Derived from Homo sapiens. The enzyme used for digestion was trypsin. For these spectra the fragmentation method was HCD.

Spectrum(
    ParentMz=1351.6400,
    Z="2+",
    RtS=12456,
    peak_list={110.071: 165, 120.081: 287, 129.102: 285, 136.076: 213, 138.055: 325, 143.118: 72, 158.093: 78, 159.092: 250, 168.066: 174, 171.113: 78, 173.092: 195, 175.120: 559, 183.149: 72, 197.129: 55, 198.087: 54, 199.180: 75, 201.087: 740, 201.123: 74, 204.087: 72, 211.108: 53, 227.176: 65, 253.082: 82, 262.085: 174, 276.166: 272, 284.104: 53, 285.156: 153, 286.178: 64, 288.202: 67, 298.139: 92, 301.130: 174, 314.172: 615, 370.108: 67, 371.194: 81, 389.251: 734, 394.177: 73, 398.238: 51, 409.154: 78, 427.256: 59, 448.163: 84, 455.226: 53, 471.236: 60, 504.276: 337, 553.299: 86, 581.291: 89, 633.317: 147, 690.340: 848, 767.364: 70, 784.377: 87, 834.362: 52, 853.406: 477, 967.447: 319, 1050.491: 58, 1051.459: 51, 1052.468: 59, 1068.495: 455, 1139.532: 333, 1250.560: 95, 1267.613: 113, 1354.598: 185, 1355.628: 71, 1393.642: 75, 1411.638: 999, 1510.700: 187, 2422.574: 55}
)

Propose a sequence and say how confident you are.
AEILGNWNM[Oxidation]FVGSQATNYGEDLTR, probability 0.90

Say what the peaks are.
immonium F (120.08), immonium Y (136.08), int. LG-28 (143.12), y_1-17 (158.09), immonium W (159.09), int. LG (171.11), a_2 (173.09), y_1 (175.12), int. IL-28 (199.18), b_2 (201.09), int. IL (227.18), int. NM[Oxidation] (262.09), y_2 (276.17), int. LGN (285.16), a_3 (286.18), int. NW (301.13), b_3 (314.17), y_3 (389.25), int. M[Oxidation]FV (394.18), int. ILGN (398.24), int. NM[Oxidation]F (409.15), b_4 (427.26), int. WNM[Oxidation] (448.16), int. LGNW (471.24), y_4 (504.28), b_6-17 (581.29), y_5 (633.32), y_6 (690.34), b_7-17 (767.36), y_7 (853.41), y_8 (967.45), y_9-18 (1050.49), y_9-17 (1051.46), y_9-17 M+1 (1052.47), y_9 (1068.50), y_10 (1139.53), y_11-17 (1250.56), y_13-18 (1393.64), y_13 (1411.64), y_14 (1510.70)

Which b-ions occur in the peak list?
b2, b3 and b4.

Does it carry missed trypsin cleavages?
None were missed.

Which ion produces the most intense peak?
What appears at m/z 1411.638 is y_13, namely the last 13 residues (GSQATNYGEDLTR), charge 1+.